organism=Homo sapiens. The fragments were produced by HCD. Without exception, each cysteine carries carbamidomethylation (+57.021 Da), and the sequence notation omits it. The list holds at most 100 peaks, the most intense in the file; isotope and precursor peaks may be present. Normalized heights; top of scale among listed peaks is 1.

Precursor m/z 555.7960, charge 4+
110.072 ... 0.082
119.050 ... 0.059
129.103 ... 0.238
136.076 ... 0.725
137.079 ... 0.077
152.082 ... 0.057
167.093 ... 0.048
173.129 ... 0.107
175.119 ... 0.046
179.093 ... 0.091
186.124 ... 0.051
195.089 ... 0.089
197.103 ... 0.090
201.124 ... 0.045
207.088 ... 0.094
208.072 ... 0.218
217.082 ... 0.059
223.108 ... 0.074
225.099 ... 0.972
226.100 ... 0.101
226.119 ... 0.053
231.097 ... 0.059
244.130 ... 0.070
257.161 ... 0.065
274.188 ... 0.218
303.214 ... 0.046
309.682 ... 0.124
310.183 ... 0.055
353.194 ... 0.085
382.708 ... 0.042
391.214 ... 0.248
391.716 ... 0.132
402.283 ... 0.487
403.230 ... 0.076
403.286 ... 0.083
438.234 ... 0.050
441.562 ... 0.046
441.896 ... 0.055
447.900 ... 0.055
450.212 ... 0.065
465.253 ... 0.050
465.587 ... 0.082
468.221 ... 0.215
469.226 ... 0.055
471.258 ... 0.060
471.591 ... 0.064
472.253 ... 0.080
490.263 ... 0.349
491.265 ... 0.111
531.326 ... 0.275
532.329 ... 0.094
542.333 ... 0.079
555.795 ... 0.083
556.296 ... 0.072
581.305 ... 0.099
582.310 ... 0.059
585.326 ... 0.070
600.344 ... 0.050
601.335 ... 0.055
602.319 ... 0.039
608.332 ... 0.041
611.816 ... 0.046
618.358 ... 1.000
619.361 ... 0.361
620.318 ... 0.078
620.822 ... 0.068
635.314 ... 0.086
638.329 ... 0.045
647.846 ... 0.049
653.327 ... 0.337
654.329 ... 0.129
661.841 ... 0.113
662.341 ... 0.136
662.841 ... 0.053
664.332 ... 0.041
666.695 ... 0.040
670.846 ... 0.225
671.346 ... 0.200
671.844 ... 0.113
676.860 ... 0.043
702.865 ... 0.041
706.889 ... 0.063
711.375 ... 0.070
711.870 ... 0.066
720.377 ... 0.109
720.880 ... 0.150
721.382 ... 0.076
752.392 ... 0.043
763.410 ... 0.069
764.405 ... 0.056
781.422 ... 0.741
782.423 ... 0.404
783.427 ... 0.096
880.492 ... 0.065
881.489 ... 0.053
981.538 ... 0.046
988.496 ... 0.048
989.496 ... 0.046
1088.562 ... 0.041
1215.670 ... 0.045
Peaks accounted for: 303.214 y2 +RK; 402.283 y3 +V; 531.326 y4 +E; 618.358 y5 +S; 309.682 y5^2+; 781.422 y6 +Y; 391.214 y6^2+; 880.492 y7 +V; 981.538 y8 +T; 225.099 b2 +SH; 353.194 b3 +K; 468.221 b4 +D; 581.305 b5 +L; 638.329 b6 +G; 620.318 b11^2+; 670.846 b12^2+ +T; 720.377 b13^2+ +V; 129.103 y1-18; 257.161 y4-18^2+; 600.344 y5-18; 601.335 y5-17; 763.410 y6-18; 207.088 b2-18; 450.212 b4-18; 661.841 b12-18^2+; 711.375 b13-18^2+; 197.103 a2; 555.795 p^4+; 173.129 int(TV-28); 186.124 int(GK); 201.124 int(TV); 217.082 int(DT); 231.097 int(TE); 244.130 int(KD); 472.253 int(SEVR); 110.072 Imm-H; 136.076 Imm-Y; 137.079 Imm-Y iso1; 226.100 b2 iso1; 310.183 y5^2+ iso1; 391.716 y6^2+ iso1; 403.286 y3 iso1; 469.226 b4 iso1; 532.329 y4 iso1; 582.310 b5 iso1; 619.361 y5 iso1; 620.822 b11^2+ iso1; 662.341 b12-18^2+ iso1; 662.841 b12-18^2+ iso2; 671.346 b12^2+ iso1; 671.844 b12^2+ iso2; 720.880 b13^2+ iso1; 721.382 b13^2+ iso2; 782.423 y6 iso1; 783.427 y6 iso2; 881.489 y7 iso1
Sequence: SHKDLGKKDTETVYSEVRK
Reliability: 0.99
Elemental formula: C95H158N28O33
Theoretical neutral mass: 2219.1546 Da
Backbone bonds with an ion: 12 of 18
Protein: Platelet endothelial cell adhesion molecule (PECAM1, P16284)
Location: 700-718
Precursor neutral mass: 2219.155 Da